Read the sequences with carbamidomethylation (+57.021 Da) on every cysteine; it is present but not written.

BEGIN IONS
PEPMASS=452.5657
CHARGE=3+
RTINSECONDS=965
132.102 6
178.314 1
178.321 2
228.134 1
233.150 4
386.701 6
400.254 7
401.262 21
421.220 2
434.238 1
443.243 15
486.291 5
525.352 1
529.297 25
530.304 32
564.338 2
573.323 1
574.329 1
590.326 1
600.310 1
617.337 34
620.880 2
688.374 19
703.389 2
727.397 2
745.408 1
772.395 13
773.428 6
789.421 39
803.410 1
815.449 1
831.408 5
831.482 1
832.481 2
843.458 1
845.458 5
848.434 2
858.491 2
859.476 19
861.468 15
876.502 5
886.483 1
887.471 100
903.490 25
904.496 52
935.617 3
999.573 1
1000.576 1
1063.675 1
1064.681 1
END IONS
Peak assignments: c_5 590.326
Candidates:
1) TISRDDSKSIAY	60%
Measured neutral mass: 1354.675 Da

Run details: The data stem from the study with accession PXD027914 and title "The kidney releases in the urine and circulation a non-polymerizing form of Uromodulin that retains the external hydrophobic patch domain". Sample source (organism): Homo sapiens. Recorded for this sample: method: Orbitrap Fusion Lumos, chymotrypsin digest, EThcD. Cleavage enzyme: chymotrypsin. Fragmentation technique: EThcD.